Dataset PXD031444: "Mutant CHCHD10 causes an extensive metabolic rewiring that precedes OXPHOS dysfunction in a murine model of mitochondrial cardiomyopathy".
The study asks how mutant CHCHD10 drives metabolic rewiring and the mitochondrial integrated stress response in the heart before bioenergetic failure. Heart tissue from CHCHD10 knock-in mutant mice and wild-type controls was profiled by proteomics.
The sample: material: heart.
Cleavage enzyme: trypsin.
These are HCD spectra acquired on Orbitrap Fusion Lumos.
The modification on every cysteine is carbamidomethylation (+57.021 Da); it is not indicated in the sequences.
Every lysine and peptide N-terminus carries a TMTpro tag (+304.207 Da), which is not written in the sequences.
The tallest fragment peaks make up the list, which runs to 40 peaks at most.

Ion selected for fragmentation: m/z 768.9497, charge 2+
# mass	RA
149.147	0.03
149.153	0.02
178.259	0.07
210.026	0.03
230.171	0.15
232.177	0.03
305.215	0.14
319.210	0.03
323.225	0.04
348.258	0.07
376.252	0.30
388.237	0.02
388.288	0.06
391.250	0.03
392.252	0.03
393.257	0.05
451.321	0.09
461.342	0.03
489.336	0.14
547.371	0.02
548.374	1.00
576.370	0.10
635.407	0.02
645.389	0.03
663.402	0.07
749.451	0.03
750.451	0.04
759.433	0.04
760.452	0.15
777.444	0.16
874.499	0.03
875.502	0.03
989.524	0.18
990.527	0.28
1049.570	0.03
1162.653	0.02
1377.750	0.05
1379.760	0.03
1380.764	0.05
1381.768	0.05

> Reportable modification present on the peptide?
Negative.

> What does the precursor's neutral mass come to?
Take the m/z, subtract 1.00728, multiply what remains by 2, and you get 1535.885 Da.

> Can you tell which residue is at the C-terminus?
K, that is, lysine.

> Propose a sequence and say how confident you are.
ALSSNPDPK
Probability correct: 99%

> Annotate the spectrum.
548.37 → y2
376.25 → b1
989.52 → b7
777.44 → b5
760.45 → y4
489.34 → b2
305.22 → cleaved tag
576.37 → b3
451.32 → y1
348.26 → a1
663.40 → b4
759.43 → b5-H2O
749.45 → a5
875.50 → b6 isotope
874.50 → b6
461.34 → a2
645.39 → b4-H2O
635.41 → a4